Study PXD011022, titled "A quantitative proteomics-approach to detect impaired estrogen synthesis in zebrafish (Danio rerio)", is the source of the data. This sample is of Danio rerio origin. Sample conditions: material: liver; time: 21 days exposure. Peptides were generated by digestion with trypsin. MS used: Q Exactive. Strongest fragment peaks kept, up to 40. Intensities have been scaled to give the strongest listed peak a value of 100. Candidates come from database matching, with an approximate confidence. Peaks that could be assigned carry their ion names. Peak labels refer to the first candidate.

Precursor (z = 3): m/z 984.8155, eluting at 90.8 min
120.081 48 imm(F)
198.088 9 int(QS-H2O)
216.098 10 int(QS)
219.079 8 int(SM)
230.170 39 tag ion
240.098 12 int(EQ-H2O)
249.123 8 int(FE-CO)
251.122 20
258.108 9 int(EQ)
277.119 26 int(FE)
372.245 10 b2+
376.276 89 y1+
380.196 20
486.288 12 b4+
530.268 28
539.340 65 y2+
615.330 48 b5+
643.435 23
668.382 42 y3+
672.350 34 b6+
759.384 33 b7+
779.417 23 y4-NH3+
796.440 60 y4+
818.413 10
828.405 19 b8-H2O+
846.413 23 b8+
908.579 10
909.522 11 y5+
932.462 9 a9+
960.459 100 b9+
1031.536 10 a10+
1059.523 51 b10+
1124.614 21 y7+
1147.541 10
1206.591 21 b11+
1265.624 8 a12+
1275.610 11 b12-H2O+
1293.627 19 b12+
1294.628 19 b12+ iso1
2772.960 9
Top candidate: [+229.1629]-AAGGEGSSNVFSMFEQSQIQEYK[+229.1629], 0.99
Theoretical neutral mass: 2951.4377 Da | Precursor error: -4.4 ppm | Share of listed intensity explained: 88% | Bond coverage: 16 of 22 | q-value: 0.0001 | Protein's organism: Danio rerio | Observed mass: 2951.425 Da